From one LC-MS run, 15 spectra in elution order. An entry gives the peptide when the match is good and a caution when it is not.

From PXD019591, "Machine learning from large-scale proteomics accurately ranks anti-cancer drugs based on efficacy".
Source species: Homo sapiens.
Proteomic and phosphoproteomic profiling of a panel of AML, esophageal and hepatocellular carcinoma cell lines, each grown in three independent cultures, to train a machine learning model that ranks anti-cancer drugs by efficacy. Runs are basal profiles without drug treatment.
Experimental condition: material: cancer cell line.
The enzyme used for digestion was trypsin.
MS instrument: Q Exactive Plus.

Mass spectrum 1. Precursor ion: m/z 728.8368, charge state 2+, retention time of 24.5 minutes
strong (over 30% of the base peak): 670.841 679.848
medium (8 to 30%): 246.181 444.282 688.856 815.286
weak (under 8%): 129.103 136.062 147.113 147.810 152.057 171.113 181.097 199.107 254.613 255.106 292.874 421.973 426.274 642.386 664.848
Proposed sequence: RSS[+79.9663]TSSEPTPTVK (confidence 20%) / RS[+79.9663]STSSEPTPTVK (confidence 20%) / RSSTS[+79.9663]SEPTPTVK (confidence 20%) / RSSTSS[+79.9663]EPTPTVK (confidence 15%)
The fragments leave the site open.
Fragment assignments (best match): 129.103 -> y1-H2O; 147.113 -> y1; 171.113 -> int(PT-CO); 181.097 -> int(PT-H2O); 199.107 -> int(PT); 246.181 -> y2; 426.274 -> y4-H2O; 444.282 -> y4; 642.386 -> y6; 679.848 -> prec-H3PO4++; 815.286 -> b7

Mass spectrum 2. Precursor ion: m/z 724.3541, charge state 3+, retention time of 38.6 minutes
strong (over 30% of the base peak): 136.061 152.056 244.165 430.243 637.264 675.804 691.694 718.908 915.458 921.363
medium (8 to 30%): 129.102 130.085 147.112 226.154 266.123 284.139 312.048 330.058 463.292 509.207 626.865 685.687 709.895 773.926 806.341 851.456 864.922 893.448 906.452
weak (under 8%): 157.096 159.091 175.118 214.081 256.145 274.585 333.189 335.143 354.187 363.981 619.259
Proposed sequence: S[+79.9663]SGASHQPSPTELRPTLTPK (confidence 35%) / SS[+79.9663]GASHQPSPTELRPTLTPK (confidence 25%) / SSGAS[+79.9663]HQPSPTELRPTLTPK (confidence 25%)
The fragments leave the site open.
Protein match: TBC1 domain family member 16 (TBC1D16, Q8TBP0)
Fragment assignments (best match): 129.102 -> y1-H2O; 130.085 -> y1-NH3; 147.112 -> y1; 214.081 -> b3-H3PO4; 226.154 -> y2-H2O; 244.165 -> y2; 463.292 -> y8++; 509.207 -> b6-H3PO4; 626.865 -> y11++; 637.264 -> b7-H3PO4; 691.694 -> prec-H3PO4+++; 709.895 -> y13-H2O++; 718.908 -> y13++; 773.926 -> y14-H2O++; 851.456 -> y15++; 915.458 -> b18-H3PO4++

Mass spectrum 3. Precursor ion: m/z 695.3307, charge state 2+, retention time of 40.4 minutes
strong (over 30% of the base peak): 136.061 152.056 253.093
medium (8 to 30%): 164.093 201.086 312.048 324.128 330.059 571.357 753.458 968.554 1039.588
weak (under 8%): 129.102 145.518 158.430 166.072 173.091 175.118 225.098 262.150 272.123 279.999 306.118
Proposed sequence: DHASQLS[+79.9663]PVLSR (confidence 98%)
Mods: phosphorylation on S7; Theoretical neutral mass: 1388.6449 Da; Mass error: +1.4 ppm; Backbone bonds with an ion: 5 of 11; Protein match: Zinc finger CCCH domain-containing protein 3 (ZC3H3, Q8IXZ2)
Fragment assignments: 175.118 -> y1; 225.098 -> a2; 253.093 -> b2; 262.150 -> y2; 306.118 -> b3-H2O; 324.128 -> b3; 571.357 -> y5; 753.458 -> y7-H3PO4; 968.554 -> y9-H3PO4; 1039.588 -> y10-H3PO4

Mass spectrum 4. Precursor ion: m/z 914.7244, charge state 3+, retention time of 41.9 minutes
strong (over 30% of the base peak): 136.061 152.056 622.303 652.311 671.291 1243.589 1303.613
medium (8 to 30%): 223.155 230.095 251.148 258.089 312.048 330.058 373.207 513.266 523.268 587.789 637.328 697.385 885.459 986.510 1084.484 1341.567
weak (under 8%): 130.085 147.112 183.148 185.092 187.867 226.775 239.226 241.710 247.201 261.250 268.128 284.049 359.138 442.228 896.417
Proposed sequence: HIKEEPLS[+79.9663]EEEPC[+57.0215]TSTAIAS[+79.9663]PEK (confidence 99%)
Mods: phosphorylation on S8, carbamidomethylation on C13 and phosphorylation on S20; Theoretical neutral mass: 2741.1544 Da; Mass error: -1.1 ppm; Backbone bonds with an ion: 7 of 22; Protein match: Nucleolar protein 58 (NOP58, Q9Y2X3)
Fragment assignments: 130.085 -> y1-NH3; 147.112 -> y1; 223.155 -> a2; 230.095 -> int(PC[+57.0215]-CO); 251.148 -> b2; 258.089 -> int(PC[+57.0215]); 359.138 -> int(PC[+57.0215]T); 373.207 -> y3; 442.228 -> y4-H3PO4; 513.266 -> y5-H3PO4; 523.268 -> b9-H3PO4++; 587.789 -> b10-H3PO4++; 622.303 -> y12-H3PO4++; 637.328 -> b5; 652.311 -> b11-H3PO4++; 671.291 -> y12++; 697.385 -> y7-H3PO4; 885.459 -> y9-H3PO4; 896.417 -> y8; 986.510 -> y10-H3PO4; 1084.484 -> y10; 1243.589 -> y12-H3PO4; 1303.613 -> b11-H3PO4; 1341.567 -> y12

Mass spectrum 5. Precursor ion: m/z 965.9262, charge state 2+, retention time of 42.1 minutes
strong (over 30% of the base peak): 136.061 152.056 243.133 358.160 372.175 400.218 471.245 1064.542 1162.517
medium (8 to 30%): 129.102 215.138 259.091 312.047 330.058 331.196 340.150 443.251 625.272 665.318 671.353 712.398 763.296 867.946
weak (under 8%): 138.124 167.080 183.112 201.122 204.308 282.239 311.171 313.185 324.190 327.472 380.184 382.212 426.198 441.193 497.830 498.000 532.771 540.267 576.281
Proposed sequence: IEEVLSPEGS[+79.9663]PSKS[+79.9663]PSK (confidence 90%)
Mods: phosphorylation on S10 and phosphorylation on S14; Theoretical neutral mass: 1929.8374 Da; Mass error: +0.2 ppm; Backbone bonds with an ion: 5 of 16; Protein match: Gamma-adducin (ADD3, Q9UEY8)
Fragment assignments: 129.102 -> y1-H2O; 183.112 -> int(LS-H2O); 201.122 -> int(LS); 215.138 -> a2; 243.133 -> b2; 259.091 -> int(EE); 313.185 -> y3-H2O; 331.196 -> y3; 340.150 -> int(EEV-H2O); 358.160 -> int(EEV); 372.175 -> b3; 400.218 -> y4-H3PO4; 443.251 -> a4; 471.245 -> b4; 625.272 -> y12-H3PO4++; 671.353 -> b6; 712.398 -> y7-H3PO4; 1162.517 -> y11-H3PO4

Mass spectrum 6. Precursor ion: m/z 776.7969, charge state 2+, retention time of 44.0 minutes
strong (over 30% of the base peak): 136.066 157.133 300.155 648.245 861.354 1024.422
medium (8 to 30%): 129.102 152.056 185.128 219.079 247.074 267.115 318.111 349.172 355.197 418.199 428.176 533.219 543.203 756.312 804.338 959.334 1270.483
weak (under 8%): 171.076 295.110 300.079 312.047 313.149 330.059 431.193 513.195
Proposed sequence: LADMYGGVDS[+79.9663]DKDS (confidence 90%) / LADMYGGVDSDKDS[+79.9663] (confidence 10%)
The fragments leave the site open.
Mods: phosphorylation on S10; Theoretical neutral mass: 1551.5800 Da; Mass error: -0.5 ppm; Backbone bonds with an ion: 5 of 13; Protein match: Cadherin-6 (CDH6, P55285)
Fragment assignments (best match): 157.133 -> a2; 185.128 -> b2; 219.079 -> int(DM-CO); 247.074 -> int(DM); 267.115 -> int(MY-CO); 295.110 -> int(MY); 300.155 -> b3; 318.111 -> int(ADM); 349.172 -> y3; 431.193 -> b4; 533.219 -> y5-H3PO4; 648.245 -> y6-H3PO4; 804.338 -> y8-H3PO4; 861.354 -> y9-H3PO4; 959.334 -> y9; 1024.422 -> y10-H3PO4; 1270.483 -> y12-H3PO4

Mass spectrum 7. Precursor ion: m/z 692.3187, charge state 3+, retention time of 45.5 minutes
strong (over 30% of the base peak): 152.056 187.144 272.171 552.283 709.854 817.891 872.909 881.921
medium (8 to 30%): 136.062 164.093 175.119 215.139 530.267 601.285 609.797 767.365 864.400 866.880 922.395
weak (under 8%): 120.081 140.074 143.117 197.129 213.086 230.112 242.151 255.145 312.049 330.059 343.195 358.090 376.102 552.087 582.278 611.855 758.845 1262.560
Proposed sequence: TLQTDSIDSFETQRT[+79.9663]PR (confidence 75%) / TLQTDSIDS[+79.9663]FETQRTPR (confidence 15%) / TLQTDSIDSFET[+79.9663]QRTPR (confidence 10%)
The fragments leave the site open.
Protein match: Retinoblastoma-associated protein (RB1, P06400)
Fragment assignments (best match): 120.081 -> Imm-F; 175.119 -> y1; 187.144 -> a2; 197.129 -> b2-H2O; 215.139 -> b2; 230.112 -> int(QT); 242.151 -> int(LQ); 255.145 -> y2-NH3; 272.171 -> y2; 343.195 -> b3; 552.283 -> y9-H3PO4++; 609.797 -> y10-H3PO4++; 709.854 -> y12-H3PO4++; 758.845 -> y12++; 767.365 -> y13-H3PO4++; 817.891 -> y14-H3PO4++; 866.880 -> y14++; 881.921 -> y15-H3PO4++; 922.395 -> y15-NH3++

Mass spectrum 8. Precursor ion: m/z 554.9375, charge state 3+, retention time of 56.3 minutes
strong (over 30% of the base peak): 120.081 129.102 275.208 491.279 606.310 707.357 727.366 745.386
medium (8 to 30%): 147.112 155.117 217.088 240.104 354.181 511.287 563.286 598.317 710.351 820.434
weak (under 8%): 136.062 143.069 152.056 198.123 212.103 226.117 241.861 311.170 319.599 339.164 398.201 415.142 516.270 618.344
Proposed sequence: S[+79.9663]LTNLSFLTDSEKK (confidence 80%) / SLT[+79.9663]NLSFLTDSEKK (confidence 10%) / SLTNLS[+79.9663]FLTDSEKK (confidence 5%)
The fragments leave the site open.
Protein match: Neuron navigator 1 (NAV1, Q8NEY1)
Fragment assignments (best match): 120.081 -> Imm-F; 129.102 -> y1-H2O; 147.112 -> y1; 275.208 -> y2; 354.181 -> y6++; 398.201 -> b4-H3PO4; 491.279 -> y4; 511.287 -> b5-H3PO4; 598.317 -> b6-H3PO4; 606.310 -> y5; 707.357 -> y6; 745.386 -> b7-H3PO4; 820.434 -> y7

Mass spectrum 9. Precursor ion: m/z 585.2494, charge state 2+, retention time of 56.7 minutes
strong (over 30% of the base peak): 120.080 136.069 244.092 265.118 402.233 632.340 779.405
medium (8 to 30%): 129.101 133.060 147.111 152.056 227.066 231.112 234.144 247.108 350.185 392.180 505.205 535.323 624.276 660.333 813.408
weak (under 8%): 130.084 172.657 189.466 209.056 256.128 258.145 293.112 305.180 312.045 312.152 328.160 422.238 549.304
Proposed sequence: EYFT[+79.9663]FPASK (confidence 99%)
Mods: phosphorylation on T4; Theoretical neutral mass: 1168.4842 Da; Mass error: +0.0 ppm; Backbone bonds with an ion: 6 of 8; Protein match: Afadin (AFDN, P55196)
Fragment assignments: 120.080 -> Imm-F; 129.101 -> y1-H2O; 130.084 -> y1-NH3; 147.111 -> y1; 234.144 -> y2; 256.128 -> int(PAS); 265.118 -> a2; 293.112 -> b2; 305.180 -> y3; 402.233 -> y4; 549.304 -> y5; 632.340 -> y6-H3PO4; 779.405 -> y7-H3PO4

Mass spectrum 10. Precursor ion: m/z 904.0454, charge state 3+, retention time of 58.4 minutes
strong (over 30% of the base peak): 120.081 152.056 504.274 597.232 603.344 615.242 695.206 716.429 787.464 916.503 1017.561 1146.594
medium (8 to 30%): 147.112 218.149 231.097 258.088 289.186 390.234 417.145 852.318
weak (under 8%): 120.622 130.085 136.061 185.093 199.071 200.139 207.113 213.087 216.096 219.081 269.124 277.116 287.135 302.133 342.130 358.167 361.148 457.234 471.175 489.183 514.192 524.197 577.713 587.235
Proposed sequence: MSES[+79.9663]PTPC[+57.0215]SGSSFEETEALVNTAAK (confidence 80%) / MS[+79.9663]ESPTPC[+57.0215]SGSSFEETEALVNTAAK (confidence 10%)
The fragments leave the site open.
Protein match: Transforming acidic coiled-coil-containing protein 2 (TACC2, O95359)
Fragment assignments (best match): 120.081 -> Imm-F; 130.085 -> y1-NH3; 147.112 -> y1; 200.139 -> y2-H2O; 213.087 -> int(ET-H2O); 216.096 -> int(NT); 218.149 -> y2; 219.081 -> b2; 231.097 -> int(ET); 258.088 -> int(PC[+57.0215]); 269.124 -> int(NTA-H2O); 277.116 -> int(FE); 287.135 -> int(NTA); 289.186 -> y3; 302.133 -> int(TEA); 390.234 -> y4; 417.145 -> b4-H3PO4; 489.183 -> int(EETE); 504.274 -> y5; 514.192 -> b5-H3PO4; 603.344 -> y6; 615.242 -> b6-H3PO4; 695.206 -> b6-H2O; 716.429 -> y7; 787.464 -> y8; 916.503 -> y9; 1017.561 -> y10; 1146.594 -> y11

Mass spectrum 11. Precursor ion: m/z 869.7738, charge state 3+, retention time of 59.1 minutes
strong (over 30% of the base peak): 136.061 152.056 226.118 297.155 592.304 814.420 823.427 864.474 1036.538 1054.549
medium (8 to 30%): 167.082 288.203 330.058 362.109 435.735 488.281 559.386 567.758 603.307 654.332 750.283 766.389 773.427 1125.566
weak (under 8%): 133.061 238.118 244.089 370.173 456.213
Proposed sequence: T[+79.9663]PTLASTPIPPTPQAPSPAVDAEIR (confidence 70%) / TPTLAST[+79.9663]PIPPTPQAPSPAVDAEIR (confidence 5%) / TPT[+79.9663]LASTPIPPTPQAPSPAVDAEIR (confidence 5%) / TPTLAS[+79.9663]TPIPPTPQAPSPAVDAEIR (confidence 5%)
The fragments leave the site open.
Protein match: Nestin (NES, P48681)
Fragment assignments (best match): 226.118 -> int(PQ); 288.203 -> y2; 297.155 -> int(PQA); 362.109 -> b3-H2O; 435.735 -> y8++; 488.281 -> y4; 592.304 -> int(PPTPQA); 603.307 -> y5; 766.389 -> y15-NH3++; 814.420 -> y16-H2O++; 823.427 -> y16++; 864.474 -> b9-H3PO4; 1036.538 -> y10-H2O; 1054.549 -> y10

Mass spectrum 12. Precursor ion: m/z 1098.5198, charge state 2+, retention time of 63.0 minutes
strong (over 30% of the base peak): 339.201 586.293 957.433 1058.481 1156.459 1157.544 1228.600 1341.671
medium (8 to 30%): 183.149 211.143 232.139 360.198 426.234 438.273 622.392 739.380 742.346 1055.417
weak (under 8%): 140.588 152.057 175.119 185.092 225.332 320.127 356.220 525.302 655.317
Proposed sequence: TMSPIQVLAVTGSASS[+79.9663]PEQGR (confidence 95%)
Mods: phosphorylation on S16; Theoretical neutral mass: 2195.0293 Da; Mass error: -2.0 ppm; Backbone bonds with an ion: 7 of 20; Protein match: Filamin A-interacting protein 1-like (FILIP1L, Q4L180)
Fragment assignments: 175.119 -> y1; 183.149 -> int(PI-CO); 185.092 -> int(SP); 211.143 -> int(PI); 232.139 -> y2; 320.127 -> b3; 339.201 -> int(PIQ); 360.198 -> y3; 426.234 -> int(SPIQ); 438.273 -> int(PIQV); 586.293 -> y5; 622.392 -> int(PIQVLA); 655.317 -> y6-H3PO4; 739.380 -> b7-H2O; 742.346 -> y7-H3PO4; 957.433 -> y10-H3PO4; 1055.417 -> y10; 1058.481 -> y11-H3PO4; 1156.459 -> y11; 1157.544 -> y12-H3PO4; 1228.600 -> y13-H3PO4; 1341.671 -> y14-H3PO4

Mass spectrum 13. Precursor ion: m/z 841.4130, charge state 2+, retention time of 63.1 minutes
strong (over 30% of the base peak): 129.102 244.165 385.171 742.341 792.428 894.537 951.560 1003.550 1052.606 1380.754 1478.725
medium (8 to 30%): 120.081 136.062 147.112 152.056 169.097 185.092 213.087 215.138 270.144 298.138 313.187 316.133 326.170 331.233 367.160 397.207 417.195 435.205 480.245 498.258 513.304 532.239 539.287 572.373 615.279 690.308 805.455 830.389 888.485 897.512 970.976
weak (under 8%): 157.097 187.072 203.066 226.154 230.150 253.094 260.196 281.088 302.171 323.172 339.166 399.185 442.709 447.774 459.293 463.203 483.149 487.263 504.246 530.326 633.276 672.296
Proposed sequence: S[+79.9663]LSDFTGPPQLQALK (confidence 95%) / SLS[+79.9663]DFTGPPQLQALK (confidence 5%)
The fragments leave the site open.
Mods: phosphorylation on S1; Theoretical neutral mass: 1680.8124 Da; Mass error: -0.6 ppm; Backbone bonds with an ion: 10 of 14; Protein match: Supervillin (SVIL, O95425)
Fragment assignments (best match): 120.081 -> Imm-F; 129.102 -> y1-H2O; 147.112 -> y1; 253.094 -> a2; 260.196 -> y2; 270.144 -> b3-H3PO4; 281.088 -> b2; 313.187 -> int(LQA); 323.172 -> int(PPQ); 331.233 -> y3; 385.171 -> b4-H3PO4; 447.774 -> y8++; 459.293 -> y4; 483.149 -> b4; 532.239 -> b5-H3PO4; 572.373 -> y5; 690.308 -> b7-H3PO4; 792.428 -> prec-H3PO4++; 894.537 -> y8; 951.560 -> y9; 1052.606 -> y10

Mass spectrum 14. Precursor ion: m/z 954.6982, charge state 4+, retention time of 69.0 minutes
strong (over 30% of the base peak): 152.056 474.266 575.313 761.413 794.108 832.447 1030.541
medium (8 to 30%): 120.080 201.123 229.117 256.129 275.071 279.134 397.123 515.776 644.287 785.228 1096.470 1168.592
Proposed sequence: DISAQEGAS[+79.9663]PASLMAMGTTSPQLSLSSSPTASVTPTTR (confidence 30%) / DISAQEGASPASLMAMGTTSPQLSLSSS[+79.9663]PTASVTPTTR (confidence 10%) / DISAQEGASPASLMAMGTTS[+79.9663]PQLSLSSSPTASVTPTTR (confidence 5%)
The fragments leave the site open.
Fragment assignments (best match): 201.123 -> a2; 229.117 -> b2; 256.129 -> int(PAS); 474.266 -> y4; 515.776 -> y10++; 575.313 -> y5; 644.287 -> b6; 761.413 -> y7; 832.447 -> y8; 1030.541 -> y10; 1096.470 -> b12-H3PO4

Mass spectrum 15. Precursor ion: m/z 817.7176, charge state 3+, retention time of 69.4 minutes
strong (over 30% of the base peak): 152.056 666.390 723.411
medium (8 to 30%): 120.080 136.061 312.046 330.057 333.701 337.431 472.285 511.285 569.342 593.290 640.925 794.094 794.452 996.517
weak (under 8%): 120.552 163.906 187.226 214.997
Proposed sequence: ASGS[+79.9663]LLAMWNGSSLSDAGPPPISR (confidence 35%) / AS[+79.9663]GSLLAMWNGSSLSDAGPPPISR (confidence 30%) / ASGSLLAMWNGSS[+79.9663]LSDAGPPPISR (confidence 10%) / ASGSLLAMWNGS[+79.9663]SLSDAGPPPISR (confidence 5%)
The fragments leave the site open.
Protein match: Pleckstrin homology-like domain family B member 2 (PHLDB2, Q86SQ0)
Fragment assignments (best match): 333.701 -> y6++; 472.285 -> y4; 511.285 -> b6-H3PO4; 569.342 -> y5; 666.390 -> y6; 723.411 -> y7; 794.452 -> y8; 996.517 -> y10